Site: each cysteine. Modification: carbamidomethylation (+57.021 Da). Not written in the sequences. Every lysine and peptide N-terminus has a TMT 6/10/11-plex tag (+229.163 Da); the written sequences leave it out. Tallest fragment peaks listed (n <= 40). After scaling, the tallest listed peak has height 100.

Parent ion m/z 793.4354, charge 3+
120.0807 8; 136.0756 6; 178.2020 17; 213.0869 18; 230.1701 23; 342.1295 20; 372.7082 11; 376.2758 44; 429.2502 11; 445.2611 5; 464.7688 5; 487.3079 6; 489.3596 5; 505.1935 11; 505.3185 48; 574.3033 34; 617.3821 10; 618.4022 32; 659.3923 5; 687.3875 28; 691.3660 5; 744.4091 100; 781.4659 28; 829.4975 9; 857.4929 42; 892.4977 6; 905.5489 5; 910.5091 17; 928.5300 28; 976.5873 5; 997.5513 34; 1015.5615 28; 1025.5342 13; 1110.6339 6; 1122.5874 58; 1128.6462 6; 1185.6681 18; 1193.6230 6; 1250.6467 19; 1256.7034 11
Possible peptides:
  SQEIGLASLGAPDEYIEK 99%
Elemental formula: C100[13C]8H174N22[15N]2O35
Intensity explained: 89%
Backbone bonds with an ion: 16 of 17
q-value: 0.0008
Protein's organism: Mus musculus
Measured neutral mass: 2377.284 Da
Specificity: one end was not made by the enzyme
Residues whose order the peaks leave open: S1-Q2
Ion assignments: {"136.0756": "Y immonium", "213.0869": "PD internal", "230.1701": "intact tag", "342.1295": "PDE internal", "376.2758": "y1", "445.2611": "b2", "487.3079": "y2-H2O", "505.1935": "PDEY internal", "505.3185": "y2", "574.3033": "b3", "618.4022": "y3", "659.3923": "a4", "687.3875": "b4", "744.4091": "b5", "781.4659": "y4", "829.4975": "a6", "857.4929": "b6", "892.4977": "y5-H2O", "910.5091": "y5", "928.5300": "b7", "997.5513": "b8-H2O", "1015.5615": "b8", "1025.5342": "y6", "1110.6339": "b9-H2O", "1122.5874": "y7", "1128.6462": "b9", "1185.6681": "b10", "1193.6230": "y8", "1250.6467": "y9", "1256.7034": "b11"}

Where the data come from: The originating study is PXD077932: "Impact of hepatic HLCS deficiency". This one is from Mus musculus. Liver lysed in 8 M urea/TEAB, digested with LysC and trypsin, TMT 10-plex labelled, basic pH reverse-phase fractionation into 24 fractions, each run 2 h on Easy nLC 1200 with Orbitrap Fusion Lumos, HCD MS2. Sample conditions: run type: fraction series; material: liver; genotype: Hlcs floxed; time: 24 h fasted; tmt mix: eGFP-injected control and iCre-injected Hlcs liver knockout; fraction: 13. Digestion: trypsin. The instrument was Orbitrap Fusion Lumos, and the fragmentation method was HCD.